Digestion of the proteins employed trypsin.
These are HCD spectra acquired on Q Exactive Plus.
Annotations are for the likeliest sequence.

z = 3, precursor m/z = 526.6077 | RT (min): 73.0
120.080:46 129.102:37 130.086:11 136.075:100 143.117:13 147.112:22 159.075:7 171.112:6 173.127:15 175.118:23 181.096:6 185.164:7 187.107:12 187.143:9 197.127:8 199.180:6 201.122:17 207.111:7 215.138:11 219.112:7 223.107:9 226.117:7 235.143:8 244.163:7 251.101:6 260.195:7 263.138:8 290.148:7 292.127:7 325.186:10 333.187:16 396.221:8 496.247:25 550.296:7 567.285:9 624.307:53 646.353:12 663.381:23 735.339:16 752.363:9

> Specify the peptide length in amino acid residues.
Number of residues: 15.

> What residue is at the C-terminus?
Arginine [R].

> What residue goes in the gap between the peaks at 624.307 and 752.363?
For a gap of 128.056, the match is glutamine (Q), with residue mass 128.059.

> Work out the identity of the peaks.
175.118 y_1; 333.187 y_3; 496.247 y_4; 567.285 y_5; 624.307 y_6; 752.363 y_7; 396.221 b_4; 550.296 b_6; 663.381 b_7; 735.339 y_7-NH3; 646.353 b_7-NH3; 143.117 int GL-CO; 159.075 int SA; 171.112 int GL; 223.107 int YS-CO; 251.101 int YS; 292.127 int YQ; 325.186 int PLN; 136.075 immonium Y

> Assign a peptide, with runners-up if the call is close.
APLNPGLYQGAYSAR
Est. probability: 99%

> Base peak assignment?
m/z 136.075 corresponds to immonium Y, i.e. the immonium ion of tyrosine.